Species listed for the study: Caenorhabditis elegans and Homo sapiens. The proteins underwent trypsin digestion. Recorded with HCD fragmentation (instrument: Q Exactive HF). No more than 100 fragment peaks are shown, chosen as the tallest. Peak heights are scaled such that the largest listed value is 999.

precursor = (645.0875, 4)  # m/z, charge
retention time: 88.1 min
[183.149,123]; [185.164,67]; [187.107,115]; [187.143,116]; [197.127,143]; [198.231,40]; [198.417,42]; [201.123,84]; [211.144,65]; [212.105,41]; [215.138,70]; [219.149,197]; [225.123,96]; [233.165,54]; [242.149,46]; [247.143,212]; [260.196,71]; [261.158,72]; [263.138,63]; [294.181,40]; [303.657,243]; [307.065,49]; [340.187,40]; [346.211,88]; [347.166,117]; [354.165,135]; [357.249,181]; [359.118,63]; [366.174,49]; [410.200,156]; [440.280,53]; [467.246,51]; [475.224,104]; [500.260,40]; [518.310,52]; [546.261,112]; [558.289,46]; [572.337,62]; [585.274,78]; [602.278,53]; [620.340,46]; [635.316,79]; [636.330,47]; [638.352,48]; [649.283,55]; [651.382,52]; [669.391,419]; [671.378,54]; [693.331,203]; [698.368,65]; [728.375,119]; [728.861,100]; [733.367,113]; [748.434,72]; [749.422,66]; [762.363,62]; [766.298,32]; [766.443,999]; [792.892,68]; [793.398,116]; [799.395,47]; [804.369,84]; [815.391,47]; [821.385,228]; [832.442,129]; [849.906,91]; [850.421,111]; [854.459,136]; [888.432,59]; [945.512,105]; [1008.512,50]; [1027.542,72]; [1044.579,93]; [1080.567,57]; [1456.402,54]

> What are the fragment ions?
260.196 y2 +LK, 357.249 y3 +P, 572.337 y5 +NT, 669.391 y6 +P, 766.443 y7 +P, 187.107 b2 +VS, 585.274 b6, 698.368 b7 +L, 854.459 b8 +R, 1080.567 b10 +PE, 728.375 b13^2 +LFD, 792.892 b14^2 +E, 849.906 b15^2 +N, 440.280 y4-H2O, 651.382 y6-H2O, 748.434 y7-H2O, 749.422 y7-NH3, 340.187 int PEL, 359.118 int DEN, 410.200 int PPNT, 602.278 int PELFD, 620.340 int PPNTPL, 793.398 b14^2+i

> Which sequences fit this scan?
VSFGGHLRPELFDENLPPNTPLK
Confidence: good

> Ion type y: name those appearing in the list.
y2, y3, y5, y6 and y7.

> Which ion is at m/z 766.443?
At m/z 766.443 the ion is y7, which denotes the last 7 residues (PPNTPLK), charge 1+.

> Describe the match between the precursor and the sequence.
The computed m/z is 645.0920; the error is therefore -6.9 ppm.

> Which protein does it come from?
Proliferation marker protein Ki-67 (MKI67, P46013, Homo sapiens), residues 506 to 528.